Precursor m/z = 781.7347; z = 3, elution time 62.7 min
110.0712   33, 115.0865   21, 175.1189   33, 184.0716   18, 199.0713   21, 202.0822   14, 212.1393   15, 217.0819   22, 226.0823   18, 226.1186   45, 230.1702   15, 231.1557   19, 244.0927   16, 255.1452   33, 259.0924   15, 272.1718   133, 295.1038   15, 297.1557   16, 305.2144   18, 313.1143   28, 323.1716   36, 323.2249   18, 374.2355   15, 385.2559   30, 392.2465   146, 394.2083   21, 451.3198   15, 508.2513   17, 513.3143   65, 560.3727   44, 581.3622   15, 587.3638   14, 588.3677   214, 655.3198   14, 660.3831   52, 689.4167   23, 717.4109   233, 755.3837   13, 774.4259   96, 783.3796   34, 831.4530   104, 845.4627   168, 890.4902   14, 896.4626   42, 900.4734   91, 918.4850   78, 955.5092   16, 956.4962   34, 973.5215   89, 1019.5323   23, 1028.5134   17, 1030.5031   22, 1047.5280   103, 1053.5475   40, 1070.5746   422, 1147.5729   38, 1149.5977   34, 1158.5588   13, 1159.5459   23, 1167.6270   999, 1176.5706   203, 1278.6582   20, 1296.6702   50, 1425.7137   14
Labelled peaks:
* 175.12 = y1
* 184.07 = internal NS-H2O
* 199.07 = internal SE-H2O
* 202.08 = internal NS
* 217.08 = internal SE
* 226.08 = internal EN-H2O
* 226.12 = internal PQ
* 244.09 = internal EN
* 255.15 = y2-NH3
* 259.09 = internal EE
* 272.17 = y2
* 297.16 = internal PQA
* 305.21 = whole tag
* 323.17 = internal PPQ
* 385.26 = y3
* 392.25 = b1
* 394.21 = internal PPQA
* 508.25 = internal PPQAN
* 513.31 = y5
* 560.37 = a3
* 588.37 = b3
* 655.32 = internal PPQANF
* 660.38 = y6
* 689.42 = a4
* 717.41 = b4
* 774.43 = y7
* 831.45 = b5
* 845.46 = y8
* 890.49 = a6
* 900.47 = b6-H2O
* 918.49 = b6
* 956.50 = y9-NH3
* 973.52 = y9
* 1019.53 = a7
* 1030.50 = b7-NH3
* 1047.53 = b7
* 1053.55 = y10-NH3
* 1070.57 = y10
* 1158.56 = b8-H2O
* 1159.55 = b8-NH3
* 1167.63 = y11
* 1176.57 = b8
* 1278.66 = y12-H2O
* 1296.67 = y12
* 1425.71 = y13
Best candidate: [TMTpro]-SPVENSEEPPQANFGAIPR (prob. 99%)
Elemental formula: C96[13C]7H160N26[15N]2O34 | Monoisotopic mass: 2342.1827 Da | Intensity explained: 90% | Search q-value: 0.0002 | Observed mass: 2342.182 Da | Stretches of unproven order: P2-V3, G15-A16

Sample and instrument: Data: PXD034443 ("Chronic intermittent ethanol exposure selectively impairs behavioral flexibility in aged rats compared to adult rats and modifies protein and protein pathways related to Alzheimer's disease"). Sample from Rattus norvegicus. Sample details: material: hippocampus; time: young adult (8 weeks old at start); tmt mix: ethanol gavage and water gavage rats; fraction: 14. The peptides result from digestion with trypsin. Acquisition instrument: Q Exactive HF.